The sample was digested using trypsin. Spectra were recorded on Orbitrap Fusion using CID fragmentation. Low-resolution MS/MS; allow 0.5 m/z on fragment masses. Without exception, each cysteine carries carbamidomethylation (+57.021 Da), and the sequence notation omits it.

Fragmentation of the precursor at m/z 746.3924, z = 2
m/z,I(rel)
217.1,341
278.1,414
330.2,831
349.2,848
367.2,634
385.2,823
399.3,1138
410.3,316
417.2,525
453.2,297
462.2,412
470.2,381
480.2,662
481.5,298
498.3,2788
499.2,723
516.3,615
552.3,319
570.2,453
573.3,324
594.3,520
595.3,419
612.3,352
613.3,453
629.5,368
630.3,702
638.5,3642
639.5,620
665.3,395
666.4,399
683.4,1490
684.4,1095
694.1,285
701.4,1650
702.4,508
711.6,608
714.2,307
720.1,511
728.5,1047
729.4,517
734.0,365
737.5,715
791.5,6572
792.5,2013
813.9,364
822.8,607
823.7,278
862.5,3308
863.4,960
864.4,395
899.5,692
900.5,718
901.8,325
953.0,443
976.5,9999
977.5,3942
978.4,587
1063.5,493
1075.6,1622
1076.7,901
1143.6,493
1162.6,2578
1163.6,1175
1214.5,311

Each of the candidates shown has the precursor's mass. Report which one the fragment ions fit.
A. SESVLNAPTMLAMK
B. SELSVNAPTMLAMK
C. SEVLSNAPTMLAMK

B.

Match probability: 99%
Peaks accounted for: 278.1 is y2, 349.2 is y3, 462.2 is y4, 791.5 is y7, 862.5 is y8, 976.5 is y9, 1075.6 is y10, 1162.6 is y11, 638.5 is y12^2+, 217.1 is b2, 330.2 is b3, 417.2 is b4, 516.3 is b5, 630.3 is b6, 701.4 is b7, 899.5 is b9, 1143.6 is b11, 399.3 is b4-18, 498.3 is b5-18, 612.3 is b6-18, 613.3 is b6-17, 683.4 is b7-18, 737.5 is p-18^2+, 702.4 is b7 isotope, 792.5 is y7 isotope, 863.4 is y8 isotope, 977.5 is y9 isotope, 1076.7 is y10 isotope, 1163.6 is y11 isotope